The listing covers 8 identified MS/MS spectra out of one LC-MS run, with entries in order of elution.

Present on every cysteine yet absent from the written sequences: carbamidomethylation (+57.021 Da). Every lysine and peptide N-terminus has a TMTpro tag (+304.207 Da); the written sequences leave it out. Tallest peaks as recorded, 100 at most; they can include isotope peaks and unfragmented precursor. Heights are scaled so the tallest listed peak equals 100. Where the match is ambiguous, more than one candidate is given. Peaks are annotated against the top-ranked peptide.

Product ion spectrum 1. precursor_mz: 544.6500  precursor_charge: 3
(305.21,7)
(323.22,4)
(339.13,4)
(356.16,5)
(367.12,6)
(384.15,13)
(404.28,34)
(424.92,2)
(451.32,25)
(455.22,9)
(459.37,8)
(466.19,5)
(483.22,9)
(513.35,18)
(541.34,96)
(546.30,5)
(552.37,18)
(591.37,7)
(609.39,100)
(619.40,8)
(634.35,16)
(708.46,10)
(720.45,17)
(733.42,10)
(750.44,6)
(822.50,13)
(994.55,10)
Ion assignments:
y1 451.32
y2 552.37
y3 609.39
y4 708.46
y5 822.50
y7 994.55
y8 2+ 546.30
b1 404.28
b2 541.34
y3-H2O 591.37
a2 513.35
int PGDN 384.15
int PGDNV 483.22
tag ion 305.21
Call: VHPGDNVGTK
Probability correct: 99%
Elemental formula: C59[13C]14H120N16[15N]4O21 | Source protein: Ectopic P granules protein 5 homolog (EPG5, Q9HCE0) | Protein positions: 122-131 | Order taken from the database: G4-D5

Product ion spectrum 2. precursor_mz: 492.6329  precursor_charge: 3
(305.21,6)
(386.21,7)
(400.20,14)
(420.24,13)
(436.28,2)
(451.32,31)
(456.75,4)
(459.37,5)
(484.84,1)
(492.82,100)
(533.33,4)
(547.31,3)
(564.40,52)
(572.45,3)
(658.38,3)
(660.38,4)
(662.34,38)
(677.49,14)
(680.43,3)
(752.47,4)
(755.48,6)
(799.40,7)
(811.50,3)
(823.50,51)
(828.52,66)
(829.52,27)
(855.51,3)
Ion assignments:
y1 451.32
y2 564.40
y3 677.49
b3 662.34
b4 799.40
b4 2+ 400.20
b5 2+ 456.75
tag ion 305.21
Call: NQDHLLK
Probability correct: 98%
Elemental formula: C53[13C]14H112N14[15N]4O18 | Source protein: Rapamycin-insensitive companion of mTOR (RICTOR, Q6R327) | Protein positions: 693-699 | Order taken from the database: N1-D3

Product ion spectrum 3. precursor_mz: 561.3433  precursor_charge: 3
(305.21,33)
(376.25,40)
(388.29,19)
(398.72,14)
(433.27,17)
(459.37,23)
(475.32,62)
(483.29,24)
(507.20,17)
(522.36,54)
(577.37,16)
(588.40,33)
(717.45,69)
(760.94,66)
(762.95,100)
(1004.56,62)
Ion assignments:
y2 522.36
y6 2+ 483.29
b1 376.25
b2 475.32
b3 588.40
b4 717.45
b7 1004.56
tag ion 305.21
Call: AVIETADRAK
Probability correct: 99%
Elemental formula: C61[13C]14H130N16[15N]4O22 | Source protein: Peptidyl-prolyl cis-trans isomerase D (PPID, Q08752) | Protein positions: 258-267 | Order taken from the database: T5-D7, A9-K10

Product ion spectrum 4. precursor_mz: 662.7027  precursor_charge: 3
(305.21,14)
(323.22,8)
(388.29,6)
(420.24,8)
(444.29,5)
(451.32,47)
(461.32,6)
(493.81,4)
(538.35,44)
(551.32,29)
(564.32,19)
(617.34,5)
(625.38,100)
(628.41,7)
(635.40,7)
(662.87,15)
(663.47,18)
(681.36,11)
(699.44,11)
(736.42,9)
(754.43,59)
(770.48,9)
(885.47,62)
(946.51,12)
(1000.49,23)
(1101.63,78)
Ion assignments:
y1 451.32
y2 538.35
y3 625.38
y4 754.43
y5 885.47
y6 1000.49
b1 461.32
b3 2+ 323.22
b7 2+ 493.81
b8 1101.63
b8 2+ 551.32
b10 2+ 681.36
y4-H2O 736.42
b3-NH3 628.41
b4-NH3 699.44
b5-NH3 770.48
tag ion 305.21
Call: RLAAAQADMESSK
Probability correct: 99%
Elemental formula: C71[13C]14H146N20[15N]4O27S | Source protein: Guanylate kinase (GUK1, Q16774) | Protein positions: 148-160 | Order taken from the database: L2-A3, A4-A7

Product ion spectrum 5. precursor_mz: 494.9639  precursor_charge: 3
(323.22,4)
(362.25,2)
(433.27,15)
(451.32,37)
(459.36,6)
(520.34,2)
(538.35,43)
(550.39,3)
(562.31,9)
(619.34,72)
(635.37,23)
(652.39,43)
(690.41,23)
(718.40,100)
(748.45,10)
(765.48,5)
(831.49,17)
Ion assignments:
y1 451.32
y2 538.35
y3 652.39
y4 765.48
b1 433.27
b2 562.31
b3 619.34
b4 718.40
b5 831.49
y2-H2O 520.34
y3-NH3 635.37
y4-NH3 748.45
a4 690.41
Call: QEGVLNSK
Probability correct: 99%
Elemental formula: C52[13C]14H113N13[15N]4O20 | Source protein: Thimet oligopeptidase (THOP1, P52888) | Protein positions: 629-636 | Order taken from the database: none

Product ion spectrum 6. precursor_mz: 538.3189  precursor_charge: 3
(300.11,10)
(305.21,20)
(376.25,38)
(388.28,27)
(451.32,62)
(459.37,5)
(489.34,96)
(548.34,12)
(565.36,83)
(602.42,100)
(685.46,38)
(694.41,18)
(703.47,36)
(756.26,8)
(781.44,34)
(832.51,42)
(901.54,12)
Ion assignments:
y1 451.32
y2 565.36
y3 694.41
y4 781.44
b1 376.25
b2 489.34
b3 602.42
b4 703.47
b5 832.51
y2-NH3 548.34
b4-H2O 685.46
b6-H2O 901.54
tag ion 305.21
Call: AILTESENK
Probability correct: 99%
Elemental formula: C58[13C]14H123N13[15N]4O23 | Source protein: Golgin subfamily A member 4 (GOLGA4, Q13439) | Protein positions: 546-554 | Order taken from the database: none

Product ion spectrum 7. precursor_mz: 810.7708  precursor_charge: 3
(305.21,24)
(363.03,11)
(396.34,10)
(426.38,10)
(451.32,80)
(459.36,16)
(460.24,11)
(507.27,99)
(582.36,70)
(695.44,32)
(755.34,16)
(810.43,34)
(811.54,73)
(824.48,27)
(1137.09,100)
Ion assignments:
y1 451.32
y2 582.36
y3 695.44
y4 824.48
b2 507.27
tag ion 305.21
Call: SDERQGVCIGLSEIMK
Probability correct: 90%
Elemental formula: C90[13C]14H178N24[15N]4O33S2 | Source protein: Stalled ribosome sensor GCN1 (GCN1, Q92616) | Protein positions: 1977-1992 | Order taken from the database: S1-D2, E3-S12

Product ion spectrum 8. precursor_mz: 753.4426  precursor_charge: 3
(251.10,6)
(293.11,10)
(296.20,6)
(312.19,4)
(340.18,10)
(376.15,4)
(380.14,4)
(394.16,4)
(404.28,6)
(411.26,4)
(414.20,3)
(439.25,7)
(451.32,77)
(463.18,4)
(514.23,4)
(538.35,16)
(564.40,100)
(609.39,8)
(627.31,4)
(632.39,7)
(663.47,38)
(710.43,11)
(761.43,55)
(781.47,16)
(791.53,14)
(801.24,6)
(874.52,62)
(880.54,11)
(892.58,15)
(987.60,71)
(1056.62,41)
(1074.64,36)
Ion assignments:
y1 451.32
y2 564.40
y3 663.47
y4 791.53
y5 892.58
b1 404.28
b3 632.39
b4 761.43
b5 874.52
b6 987.60
b7 1074.64
b7-H2O 1056.62
int YE 293.11
int YET-H2O 376.15
int SYE 380.14
int YET 394.16
Call: VEVELLSYETQVLK
Probability correct: 99%
Elemental formula: C91[13C]14H174N18[15N]4O31 | Source protein: Dystonin (DST, Q03001) | Protein positions: 5738-5751 | Order taken from the database: E2-V3, Y8-E9

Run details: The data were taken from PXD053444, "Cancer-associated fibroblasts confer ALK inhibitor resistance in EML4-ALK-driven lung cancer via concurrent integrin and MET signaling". The sample material stems from Homo sapiens. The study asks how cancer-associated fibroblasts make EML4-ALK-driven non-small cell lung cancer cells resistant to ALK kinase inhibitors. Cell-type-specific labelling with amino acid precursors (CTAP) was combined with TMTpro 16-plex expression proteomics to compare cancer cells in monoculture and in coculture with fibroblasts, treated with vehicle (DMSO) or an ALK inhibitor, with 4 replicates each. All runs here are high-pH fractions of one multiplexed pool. Urea lysis, reduction/alkylation, Lys-C digestion, TMTpro 16-plex labelling, pooling, high-pH reversed-phase fractionation into 24 concatenated fractions; nanoLC C18 120-min gradient, Q Exactive HF-X, top-20 DDA. Sample conditions: run type: fraction series; extract: whole proteome (no phospho-enrichment); tmt channels: vehicle (DMSO) or ALK inhibitor (AL1), monoculture or coculture with fibroblasts, 4 replicates each; fraction: 14.